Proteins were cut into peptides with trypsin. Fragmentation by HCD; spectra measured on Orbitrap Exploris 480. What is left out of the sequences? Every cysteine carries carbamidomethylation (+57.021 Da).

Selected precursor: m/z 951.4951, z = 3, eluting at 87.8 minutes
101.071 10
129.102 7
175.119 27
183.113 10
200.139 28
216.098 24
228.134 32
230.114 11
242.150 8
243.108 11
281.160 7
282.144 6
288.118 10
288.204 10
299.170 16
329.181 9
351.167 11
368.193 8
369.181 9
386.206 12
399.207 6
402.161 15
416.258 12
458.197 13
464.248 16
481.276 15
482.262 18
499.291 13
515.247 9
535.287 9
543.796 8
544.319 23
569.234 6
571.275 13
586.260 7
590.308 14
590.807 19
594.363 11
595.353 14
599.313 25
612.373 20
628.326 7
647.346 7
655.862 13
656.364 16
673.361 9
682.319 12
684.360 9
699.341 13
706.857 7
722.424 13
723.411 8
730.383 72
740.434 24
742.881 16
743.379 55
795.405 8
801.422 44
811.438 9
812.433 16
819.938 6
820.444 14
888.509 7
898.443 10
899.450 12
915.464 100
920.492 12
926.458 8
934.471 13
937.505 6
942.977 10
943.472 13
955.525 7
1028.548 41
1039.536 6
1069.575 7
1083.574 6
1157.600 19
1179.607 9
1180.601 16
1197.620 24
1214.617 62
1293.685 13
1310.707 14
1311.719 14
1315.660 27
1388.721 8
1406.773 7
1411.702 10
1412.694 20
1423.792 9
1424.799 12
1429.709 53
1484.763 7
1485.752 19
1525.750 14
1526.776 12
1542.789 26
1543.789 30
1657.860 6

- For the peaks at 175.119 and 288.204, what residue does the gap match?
  Peak-to-peak difference 113.085; matches leucine or isoleucine (L/I), residue mass 113.084.

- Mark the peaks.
  175.119 (y1 +R); 288.204 (y2 +L); 416.258 (y3 +Q); 544.319 (y4 +Q); 673.361 (y5 +E); 730.383 (y6 +G); 801.422 (y7 +A); 915.464 (y8 +N); 1028.548 (y9 +I); 1157.600 (y10 +E); 1214.617 (y11 +G); 1315.660 (y12 +T); 1429.709 (y13 +N); 1542.789 (y14 +I); 228.134 (b2 +QV); 299.170 (b3 +A); 386.206 (b4 +S); 499.291 (b5 +L); 612.373 (b6 +L); 740.434 (b7 +Q); 955.525 (b9 +SQ); 1069.575 (b10 +N); 1197.620 (b11 +Q); 1310.707 (b12 +I); 1423.792 (b13 +I); 898.443 (y8-NH3); 1411.702 (y13-H2O); 1412.694 (y13-NH3); 1525.750 (y14-NH3); 819.938 (y15-NH3(2+)); 281.160 (b3-H2O); 282.144 (b3-NH3); 368.193 (b4-H2O); 369.181 (b4-NH3); 481.276 (b5-H2O); 482.262 (b5-NH3); 594.363 (b6-H2O); 595.353 (b6-NH3); 722.424 (b7-H2O); 723.411 (b7-NH3); 937.505 (b9-H2O); 1179.607 (b11-H2O); 1180.601 (b11-NH3); 1293.685 (b12-NH3); 1406.773 (b13-NH3); 101.071 (a1); 200.139 (a2); 216.098 (internal QS); 242.150 (internal LQ); 243.108 (internal QN); 288.118 (internal TGE); 329.181 (internal LQS); 402.161 (internal NTGE); 458.197 (internal QSQN); 899.450 (y8-NH3 isotope); 1311.719 (b12 isotope); 1424.799 (b13 isotope); 1543.789 (y14 isotope)

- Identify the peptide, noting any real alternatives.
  {"QVASLLQSQNQIINTGEINAGEQQLR": 0.90}

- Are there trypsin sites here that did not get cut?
  No missed cleavages.

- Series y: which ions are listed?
  y1, y2, y3, y4, y5, y6, y7, y8, y9, y10, y11, y12, y13 and y14.